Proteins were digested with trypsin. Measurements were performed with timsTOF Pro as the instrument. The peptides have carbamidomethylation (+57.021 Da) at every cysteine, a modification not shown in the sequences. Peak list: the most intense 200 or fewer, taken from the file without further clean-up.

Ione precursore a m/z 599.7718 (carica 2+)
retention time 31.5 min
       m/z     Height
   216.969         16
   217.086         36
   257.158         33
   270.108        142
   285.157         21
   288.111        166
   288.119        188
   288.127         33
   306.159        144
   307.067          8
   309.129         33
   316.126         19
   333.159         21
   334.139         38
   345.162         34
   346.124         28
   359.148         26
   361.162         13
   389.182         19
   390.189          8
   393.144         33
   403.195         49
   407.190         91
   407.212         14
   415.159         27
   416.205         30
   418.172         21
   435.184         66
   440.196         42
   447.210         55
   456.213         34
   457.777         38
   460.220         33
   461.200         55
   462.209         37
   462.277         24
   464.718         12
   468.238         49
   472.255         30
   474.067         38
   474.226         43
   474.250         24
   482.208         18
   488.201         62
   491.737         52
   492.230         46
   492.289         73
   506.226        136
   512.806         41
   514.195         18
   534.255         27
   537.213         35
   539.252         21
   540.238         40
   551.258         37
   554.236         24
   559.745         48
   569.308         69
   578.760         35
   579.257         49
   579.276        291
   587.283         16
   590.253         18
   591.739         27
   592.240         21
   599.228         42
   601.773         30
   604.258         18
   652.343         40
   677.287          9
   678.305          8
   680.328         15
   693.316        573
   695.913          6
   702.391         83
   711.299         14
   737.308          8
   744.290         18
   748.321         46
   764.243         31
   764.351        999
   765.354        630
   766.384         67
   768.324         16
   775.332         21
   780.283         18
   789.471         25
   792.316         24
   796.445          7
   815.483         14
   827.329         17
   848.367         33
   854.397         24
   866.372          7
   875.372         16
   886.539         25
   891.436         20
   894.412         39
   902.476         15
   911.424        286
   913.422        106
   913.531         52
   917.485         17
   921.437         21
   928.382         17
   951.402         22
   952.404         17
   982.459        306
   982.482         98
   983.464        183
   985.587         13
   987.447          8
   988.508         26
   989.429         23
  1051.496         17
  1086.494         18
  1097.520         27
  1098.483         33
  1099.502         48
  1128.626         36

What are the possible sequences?
TDAFANCLMR, 0.99

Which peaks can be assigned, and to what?
217.086 = b(2)+, 270.108 = b(3)-H2O+, 288.119 = b(3)+, 306.159 = y(2)+, 333.159 = int FAN, 334.139 = int DAF, 407.190 = a(4)+, 435.184 = b(4)+, 456.213 = y(7)++, 491.737 = y(8)++, 506.226 = b(5)+, 540.238 = y(9)-H2O++, 579.276 = y(4)+, 693.316 = y(5)+, 764.351 = y(6)+, 765.354 = y(6)+ M+1, 780.283 = b(7)+, 875.372 = b(8)-H2O+, 894.412 = y(7)-NH3+, 911.424 = y(7)+, 982.459 = y(8)+, 983.464 = y(8)+ M+1

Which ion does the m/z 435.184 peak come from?
The peak at m/z 435.184 comes from b(4)+, that is, the first 4 residues (TDAF), charge 1+.